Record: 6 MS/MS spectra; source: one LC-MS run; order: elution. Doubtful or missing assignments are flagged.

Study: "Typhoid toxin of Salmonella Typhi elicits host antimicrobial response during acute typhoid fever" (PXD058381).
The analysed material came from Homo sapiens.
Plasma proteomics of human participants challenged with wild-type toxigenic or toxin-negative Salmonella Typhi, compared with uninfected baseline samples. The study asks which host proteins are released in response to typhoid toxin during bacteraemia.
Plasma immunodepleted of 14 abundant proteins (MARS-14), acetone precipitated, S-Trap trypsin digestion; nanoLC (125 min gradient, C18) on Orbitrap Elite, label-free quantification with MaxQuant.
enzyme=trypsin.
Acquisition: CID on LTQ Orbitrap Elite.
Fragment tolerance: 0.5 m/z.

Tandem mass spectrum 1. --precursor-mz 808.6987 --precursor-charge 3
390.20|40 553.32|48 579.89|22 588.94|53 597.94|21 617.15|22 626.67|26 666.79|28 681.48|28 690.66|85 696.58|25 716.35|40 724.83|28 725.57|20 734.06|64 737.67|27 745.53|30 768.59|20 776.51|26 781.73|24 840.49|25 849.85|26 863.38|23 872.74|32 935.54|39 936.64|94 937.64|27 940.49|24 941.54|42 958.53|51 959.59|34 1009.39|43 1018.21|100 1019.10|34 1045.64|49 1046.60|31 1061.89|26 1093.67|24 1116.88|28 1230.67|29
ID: (+27.99)-RPGGEPSPEGTTGQSYNQYSQR - 60%; else RPGGEPS(+27.99)PEGTTGQSYNQYSQR - 20%
The fragments leave the site open.
Protein: Fibronectin (FN1, P02751)
Observed mass: 2423.074 Da
Marked peaks for the leading candidate: b19^2+ at 1018.21, b18^2+ at 936.64, b14^2+ at 690.66, b15^2+ at 734.06, b12-18^2+ at 588.94, y7 at 958.53, y8 at 1045.64, y4 at 553.32, y7-17 or y17-18^2+ at 941.54, y3 at 390.20, b9 at 935.54, y7 isotope at 959.59, b17^2+ at 872.74, y8 isotope at 1046.60, y13^2+ at 745.53, y10 at 1230.67, y11^2+ at 666.79, y5 at 681.48, b13^2+ at 626.67, b20^2+ at 1061.89, b11 at 1093.67, y7-18 at 940.49, b17-18^2+ at 863.38, b12^2+ at 597.94

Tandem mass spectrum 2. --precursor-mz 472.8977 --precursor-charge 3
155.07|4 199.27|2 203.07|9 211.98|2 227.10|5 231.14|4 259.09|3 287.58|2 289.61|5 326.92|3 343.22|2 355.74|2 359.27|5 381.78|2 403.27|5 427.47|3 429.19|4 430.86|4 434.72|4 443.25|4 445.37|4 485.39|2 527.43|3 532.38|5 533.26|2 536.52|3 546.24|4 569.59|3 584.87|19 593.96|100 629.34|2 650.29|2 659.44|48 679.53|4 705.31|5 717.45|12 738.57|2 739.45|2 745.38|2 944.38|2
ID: VMDKYTFELS(+27.99)R - 80%
Observed mass: 1415.671 Da
Marked peaks: y9^2+ at 593.96, y10^2+ at 659.44, y9-18^2+ at 584.87, a2 at 203.07, y3 at 403.27, y4 at 532.38, b2 at 231.14, y5 at 679.53, b7^2+ at 443.25, y8^2+ at 536.52, b6 at 738.57

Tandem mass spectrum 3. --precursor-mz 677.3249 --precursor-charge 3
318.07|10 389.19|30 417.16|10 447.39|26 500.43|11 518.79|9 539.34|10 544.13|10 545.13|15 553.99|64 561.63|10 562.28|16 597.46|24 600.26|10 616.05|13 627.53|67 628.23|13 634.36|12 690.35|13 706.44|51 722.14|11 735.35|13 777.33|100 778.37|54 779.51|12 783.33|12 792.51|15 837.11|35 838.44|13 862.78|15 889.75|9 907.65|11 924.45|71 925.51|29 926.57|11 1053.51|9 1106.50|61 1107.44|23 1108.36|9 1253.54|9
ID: RLYGSEAFATD(-18.01)FQDSAAAK - 20%; else RLYGSEAFAT(-18.01)DFQDSAAAK - 15%
The fragments leave the site open.
Observed mass: 2028.953 Da
Marked peaks for the leading candidate: b7 at 777.33, b8 at 924.45, y12^2+ at 627.53, y11^2+ at 553.99, y11 at 1106.50, b7 isotope at 778.37, b6 at 706.44, b7^2+ at 389.19, b8 isotope at 925.51, y5 at 447.39, b11^2+ at 597.46, y11 isotope at 1107.44, y6 at 562.28, b14^2+ at 792.51, y7 at 690.35, b14-18^2+ at 783.33, y12 at 1253.54

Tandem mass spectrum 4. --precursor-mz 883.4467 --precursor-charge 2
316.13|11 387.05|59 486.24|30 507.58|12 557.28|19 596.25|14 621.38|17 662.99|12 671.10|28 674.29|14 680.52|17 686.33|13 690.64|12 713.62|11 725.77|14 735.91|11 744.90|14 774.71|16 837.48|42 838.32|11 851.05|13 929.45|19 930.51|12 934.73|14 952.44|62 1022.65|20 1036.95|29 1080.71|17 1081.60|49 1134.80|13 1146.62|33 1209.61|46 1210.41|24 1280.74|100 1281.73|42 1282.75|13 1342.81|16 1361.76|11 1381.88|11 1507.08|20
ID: (+27.99)-TGEAVAEKDSEITFIK - 90%
Elemental formula: C77H124N18O29
Calculated mass: 1764.8782 Da
Precursor error: +0.4 ppm
Share of listed intensity explained: 60%
Cleavages seen: 9 of 15
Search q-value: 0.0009
Protein: Complement C5 (C5, P01031)
Observed mass: 1764.879 Da
Marked peaks: y11 at 1280.74, y8 at 952.44, b4 at 387.05, y10 at 1209.61, y7 at 837.48, y11 isotope at 1281.73, b5 at 486.24, y10 isotope at 1210.41, b6 at 557.28, b9 at 929.45, y9 at 1080.71, y5 at 621.38, b13^2+ at 680.52, b7 at 686.33, b9 isotope at 930.51, y12^2+ at 690.64, b3 at 316.13, y7 isotope at 838.32, y12-18 at 1361.76

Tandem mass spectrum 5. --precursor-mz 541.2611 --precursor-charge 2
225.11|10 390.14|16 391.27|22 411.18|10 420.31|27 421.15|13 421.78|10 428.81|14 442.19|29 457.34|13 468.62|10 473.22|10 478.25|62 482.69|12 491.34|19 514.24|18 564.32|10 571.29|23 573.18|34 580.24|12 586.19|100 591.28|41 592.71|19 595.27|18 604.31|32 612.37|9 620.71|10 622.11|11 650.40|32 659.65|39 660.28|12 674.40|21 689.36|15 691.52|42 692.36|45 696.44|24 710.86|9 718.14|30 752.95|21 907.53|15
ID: (+27.99)-VDFTLSSER - 90%
Elemental formula: C46H72N12O18
Calculated mass: 1080.5088 Da
Precursor error: -1.0 ppm
Share of listed intensity explained: 37%
Cleavages seen: 6 of 8
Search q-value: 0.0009
Observed mass: 1080.508 Da
Marked peaks: y4 at 478.25, y6 at 692.36, b6 at 691.52, y5 at 591.28, b5 at 604.31, y7^2+ at 420.31, y3 at 391.27, b4 at 491.34, b3 at 390.14, b8 at 907.53, b4-18 at 473.22, b2-18 at 225.11

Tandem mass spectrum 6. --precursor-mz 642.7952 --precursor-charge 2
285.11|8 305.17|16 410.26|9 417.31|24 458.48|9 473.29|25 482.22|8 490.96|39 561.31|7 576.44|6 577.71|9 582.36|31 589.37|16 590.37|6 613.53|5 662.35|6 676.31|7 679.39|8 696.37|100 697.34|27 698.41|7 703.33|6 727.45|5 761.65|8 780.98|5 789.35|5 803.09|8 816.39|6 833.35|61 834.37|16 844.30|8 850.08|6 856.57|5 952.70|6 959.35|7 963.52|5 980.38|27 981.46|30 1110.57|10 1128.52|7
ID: (+27.99)-YIFHNFMER - 65%
Observed mass: 1283.576 Da
Marked peaks: y5 at 696.37, y6 at 833.35, y7^2+ at 490.96, y4 at 582.36, b7 at 981.46, y5 isotope at 697.34, y7 at 980.38, y6^2+ or y3-18 at 417.31, b4 at 589.37, b2 at 305.17, y6 isotope at 834.37, b8 at 1110.57, y5-17 at 679.39, a4 at 561.31, b4 isotope at 590.37, b5 at 703.33, y6-17 at 816.39